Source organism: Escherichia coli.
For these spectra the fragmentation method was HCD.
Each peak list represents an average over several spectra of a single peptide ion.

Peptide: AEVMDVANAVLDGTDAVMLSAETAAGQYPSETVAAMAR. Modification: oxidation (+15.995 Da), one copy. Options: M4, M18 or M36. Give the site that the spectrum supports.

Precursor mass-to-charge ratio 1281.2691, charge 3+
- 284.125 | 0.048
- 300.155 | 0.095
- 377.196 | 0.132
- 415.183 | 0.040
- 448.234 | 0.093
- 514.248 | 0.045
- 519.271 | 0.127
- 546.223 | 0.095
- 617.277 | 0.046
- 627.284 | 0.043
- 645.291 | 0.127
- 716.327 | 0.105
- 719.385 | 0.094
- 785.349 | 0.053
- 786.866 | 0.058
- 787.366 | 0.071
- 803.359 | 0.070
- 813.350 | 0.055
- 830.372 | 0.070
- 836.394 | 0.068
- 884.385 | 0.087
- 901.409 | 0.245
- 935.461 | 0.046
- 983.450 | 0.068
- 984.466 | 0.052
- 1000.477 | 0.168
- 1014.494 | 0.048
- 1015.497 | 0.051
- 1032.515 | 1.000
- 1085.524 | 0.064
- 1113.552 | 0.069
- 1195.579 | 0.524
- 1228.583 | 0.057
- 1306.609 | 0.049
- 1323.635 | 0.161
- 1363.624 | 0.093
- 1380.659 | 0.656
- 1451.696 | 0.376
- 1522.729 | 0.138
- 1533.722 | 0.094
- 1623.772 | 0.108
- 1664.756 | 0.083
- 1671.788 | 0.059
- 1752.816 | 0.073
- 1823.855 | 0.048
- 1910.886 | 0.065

The modified site is M18, giving AEVMDVANAVLDGTDAVM(ox)LSAETAAGQYPSETVAAMAR. A modification at M18 accounts for b6 at 645.291, b9 at 901.409 and b10 at 1000.477, whereas one at M4 does not. Ion evidence (y10 at 1032.515, y11 at 1195.579 and y13 at 1380.659) fits M18, not M36.

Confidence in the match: 0.99
Matched peaks:
  1032.515 y10
  1380.659 y13
  1195.579 y11
  1451.696 y14
  901.409 b9
  1000.477 b10
  1323.635 y12
  1522.729 y15
  377.196 y3
  519.271 y5
  645.291 b6
  1623.772 y16
  716.327 b7
  546.223 b5
  300.155 b3
  719.385 y7
  448.234 y4
  1363.624 y13-NH3
  884.385 b9-NH3
  1752.816 y17
  830.372 b8
  1113.552 b11
  983.450 b10-NH3
  1910.886 y19
  1671.788 b17
  1228.583 b12
  813.350 b8-NH3
  984.466 b10-NH3 13C
  1015.497 y10-H2O 13C
  1306.609 y12-NH3
  1823.855 y18
  1014.494 y10-H2O
  935.461 y9
  514.248 internal PSETV
  627.284 b6-H2O
  415.183 internal PSET